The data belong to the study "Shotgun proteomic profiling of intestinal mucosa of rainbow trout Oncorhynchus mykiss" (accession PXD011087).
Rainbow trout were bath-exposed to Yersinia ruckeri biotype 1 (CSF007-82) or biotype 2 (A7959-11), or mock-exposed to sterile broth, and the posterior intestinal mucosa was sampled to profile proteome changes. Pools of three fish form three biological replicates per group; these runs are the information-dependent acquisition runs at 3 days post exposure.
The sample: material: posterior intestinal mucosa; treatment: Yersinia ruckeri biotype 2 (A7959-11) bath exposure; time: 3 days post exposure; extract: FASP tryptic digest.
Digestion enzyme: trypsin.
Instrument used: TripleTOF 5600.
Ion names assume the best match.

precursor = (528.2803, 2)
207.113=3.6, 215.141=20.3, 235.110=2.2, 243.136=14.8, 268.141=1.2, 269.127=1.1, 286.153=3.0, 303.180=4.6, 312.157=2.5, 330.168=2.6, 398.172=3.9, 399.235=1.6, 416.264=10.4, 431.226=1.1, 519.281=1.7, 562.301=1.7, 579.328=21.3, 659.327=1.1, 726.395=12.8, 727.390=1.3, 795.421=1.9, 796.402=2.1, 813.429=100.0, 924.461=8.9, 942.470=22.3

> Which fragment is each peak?
y2 = 303.180 | y3 = 416.264 | y4 = 579.328 | y5 = 726.395 | y6 = 813.429 | y7 = 942.470 | b2 = 243.136 | b3 = 330.168 | y2-NH3 = 286.153 | y3-NH3 = 399.235 | y4-NH3 = 562.301 | y6-H2O = 795.421 | y6-NH3 = 796.402 | y7-H2O = 924.461 | b3-H2O = 312.157 | a2 = 215.141 | parent-H2O++ = 519.281 | int. SF-CO = 207.113 | int. SF = 235.110 | int. SFY = 398.172

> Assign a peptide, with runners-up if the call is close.
1. LESFYIQR, 99%

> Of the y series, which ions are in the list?
y2, y3, y4, y5, y6 and y7.

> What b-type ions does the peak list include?
b2 and b3.